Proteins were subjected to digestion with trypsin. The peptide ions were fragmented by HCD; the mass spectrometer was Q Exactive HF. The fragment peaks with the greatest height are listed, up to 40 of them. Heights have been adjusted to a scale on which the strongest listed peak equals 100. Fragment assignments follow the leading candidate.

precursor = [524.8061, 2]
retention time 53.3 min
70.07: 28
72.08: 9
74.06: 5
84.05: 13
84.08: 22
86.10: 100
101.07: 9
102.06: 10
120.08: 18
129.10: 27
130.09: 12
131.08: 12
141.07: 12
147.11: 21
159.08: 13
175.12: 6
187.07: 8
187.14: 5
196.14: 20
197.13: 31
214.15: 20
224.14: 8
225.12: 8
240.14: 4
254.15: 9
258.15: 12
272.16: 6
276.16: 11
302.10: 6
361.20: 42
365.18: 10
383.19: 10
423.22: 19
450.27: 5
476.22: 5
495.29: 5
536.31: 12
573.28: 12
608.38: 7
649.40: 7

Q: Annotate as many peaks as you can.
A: {"74.06": "imm T", "84.05": "imm E-H2O", "84.08": "imm K-NH3", "86.10": "imm L/I", "101.07": "a1", "102.06": "imm E", "120.08": "imm F", "129.10": "y1-H2O", "130.09": "y1-NH3", "131.08": "int. GT-CO", "141.07": "int. GT-H2O", "147.11": "y1", "159.08": "int. GT", "214.15": "a2", "224.14": "b2-H2O", "225.12": "b2-NH3", "254.15": "int. LGT-H2O", "258.15": "y2-H2O", "272.16": "int. LGT", "276.16": "y2", "383.19": "b4-NH3", "423.22": "y3", "495.29": "b5-H2O", "536.31": "y4", "608.38": "b6-H2O", "649.40": "y5"}

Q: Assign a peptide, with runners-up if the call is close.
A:
1. QLGTLLFEK 99%